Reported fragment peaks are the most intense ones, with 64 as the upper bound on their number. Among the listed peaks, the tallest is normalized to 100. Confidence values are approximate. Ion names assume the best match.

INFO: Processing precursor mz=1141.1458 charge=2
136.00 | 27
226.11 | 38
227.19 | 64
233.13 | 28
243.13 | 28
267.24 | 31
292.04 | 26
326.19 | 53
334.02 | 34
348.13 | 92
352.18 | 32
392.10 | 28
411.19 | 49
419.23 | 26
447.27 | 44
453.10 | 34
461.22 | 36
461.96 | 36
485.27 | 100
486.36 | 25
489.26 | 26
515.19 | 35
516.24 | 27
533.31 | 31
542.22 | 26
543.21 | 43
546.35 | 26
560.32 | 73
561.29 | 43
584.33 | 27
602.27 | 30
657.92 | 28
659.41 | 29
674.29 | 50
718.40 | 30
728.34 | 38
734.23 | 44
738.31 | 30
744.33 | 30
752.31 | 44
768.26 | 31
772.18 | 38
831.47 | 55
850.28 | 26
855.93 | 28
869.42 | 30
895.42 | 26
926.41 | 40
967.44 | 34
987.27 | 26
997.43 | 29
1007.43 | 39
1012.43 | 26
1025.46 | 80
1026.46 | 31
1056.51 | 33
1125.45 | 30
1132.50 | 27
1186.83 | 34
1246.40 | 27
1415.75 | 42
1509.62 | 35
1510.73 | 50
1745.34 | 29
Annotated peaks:
y4 485.27
y5 +V 584.33
y14 1509.62
b2 +LL 227.19
b3 +V 326.19
b5 +AY 560.32
b8 +IVP 869.42
y2-NH3 243.13
b5-H2O 542.22
a7 744.33
Imm-Y 136.00
y4 isotope 486.36
Suggested sequence: LLVAYIVPETEGAQNVVPQLK (90%)
Formula: C105H173N25O31; Share of listed intensity explained: 22%; Source protein: Amino acid adenylation domain (Tery_2968, Q110E8); Protein positions: 910-930; Stretches of unproven order: A4-Y5, I6-V7, E9-V16, P18-K21

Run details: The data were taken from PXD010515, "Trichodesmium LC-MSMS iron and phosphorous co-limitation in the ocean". The origin of the sample is Trichodesmium erythraeum IMS101. Conditions of this sample: strain: IMS101. The digesting enzyme was trypsin. Spectra were acquired on Orbitrap Fusion. The fragment scans are low resolution (about ±0.5 m/z).